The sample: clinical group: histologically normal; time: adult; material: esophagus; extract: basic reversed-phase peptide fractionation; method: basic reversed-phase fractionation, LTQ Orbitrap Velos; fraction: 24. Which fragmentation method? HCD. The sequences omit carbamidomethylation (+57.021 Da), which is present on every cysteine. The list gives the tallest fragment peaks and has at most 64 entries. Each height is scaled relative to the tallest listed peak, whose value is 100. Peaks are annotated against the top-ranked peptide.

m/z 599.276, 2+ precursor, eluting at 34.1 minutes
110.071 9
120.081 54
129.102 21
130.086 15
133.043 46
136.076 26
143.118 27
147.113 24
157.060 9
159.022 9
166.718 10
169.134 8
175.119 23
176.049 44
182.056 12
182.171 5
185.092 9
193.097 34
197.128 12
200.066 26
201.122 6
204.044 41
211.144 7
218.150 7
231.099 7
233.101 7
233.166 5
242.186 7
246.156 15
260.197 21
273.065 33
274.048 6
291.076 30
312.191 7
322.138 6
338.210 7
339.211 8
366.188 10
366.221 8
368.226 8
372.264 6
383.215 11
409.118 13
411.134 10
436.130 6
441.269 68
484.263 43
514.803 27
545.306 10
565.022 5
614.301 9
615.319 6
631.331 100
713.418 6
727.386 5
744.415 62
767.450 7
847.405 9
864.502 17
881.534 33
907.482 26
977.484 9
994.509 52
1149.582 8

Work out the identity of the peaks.
y1 +R	175.119
y2 +A	246.156
y3 +H	383.215
y4 +T	484.263
y5 +F	631.331
y6 +I	744.415
y7 +Y	907.482
y8 +S	994.509
b1 +[+43.0058]-C	204.044
b2 +S	291.076
y3-NH3	366.188
y5-NH3	614.301
y6-NH3	727.386
y8-NH3	977.484
b2-H2O	273.065
b3-H2O	436.130
a1	176.049
immonium H	110.071
immonium F	120.081
immonium C(cam)	133.043
immonium Y	136.076

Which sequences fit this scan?
[+43.0058]-CSYIFTHAR (0.99)

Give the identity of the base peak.
The ion y5 accounts for m/z 631.331: the last 5 residues (FTHAR), charge 1+.